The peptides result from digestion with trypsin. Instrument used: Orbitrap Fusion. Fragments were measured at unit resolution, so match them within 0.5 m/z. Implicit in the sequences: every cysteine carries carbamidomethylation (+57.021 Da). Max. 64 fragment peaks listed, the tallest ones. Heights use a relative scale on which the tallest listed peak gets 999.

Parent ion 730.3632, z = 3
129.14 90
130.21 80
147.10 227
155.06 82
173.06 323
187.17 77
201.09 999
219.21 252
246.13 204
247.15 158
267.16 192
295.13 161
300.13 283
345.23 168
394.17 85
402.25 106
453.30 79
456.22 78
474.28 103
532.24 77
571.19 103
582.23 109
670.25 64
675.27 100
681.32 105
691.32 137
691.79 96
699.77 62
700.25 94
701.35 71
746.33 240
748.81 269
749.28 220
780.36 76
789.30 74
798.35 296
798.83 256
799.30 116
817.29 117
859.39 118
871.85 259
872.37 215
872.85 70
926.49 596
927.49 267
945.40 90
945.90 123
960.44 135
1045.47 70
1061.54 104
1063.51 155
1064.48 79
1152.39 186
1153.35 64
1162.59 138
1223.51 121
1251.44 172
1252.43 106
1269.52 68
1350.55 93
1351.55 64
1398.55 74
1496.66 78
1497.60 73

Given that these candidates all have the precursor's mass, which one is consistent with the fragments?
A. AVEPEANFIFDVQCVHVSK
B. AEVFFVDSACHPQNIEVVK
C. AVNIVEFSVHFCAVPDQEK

Best fit: B

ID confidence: very high, 99%
Annotation: y1 = 147.10, y2 = 246.13, y3 = 345.23, y4 = 474.28, y8 = 926.49, y9 = 1063.51, y9(2+) = 532.24, y10 = 1223.51, y12(2+) = 691.32, y13 = 1496.66, y13(2+) = 748.81, y14(2+) = 798.35, y15(2+) = 871.85, y16(2+) = 945.90, b2 = 201.09, b3 = 300.13, y1-H2O = 129.14, y4-H2O = 456.22, y9-H2O = 1045.47, y14-H2O(2+) = 789.30, b6-H2O = 675.27, a2 = 173.06, a7 = 780.36, y8 M+1 = 927.49, y9 M+1 = 1064.48, y13 M+1 = 1497.60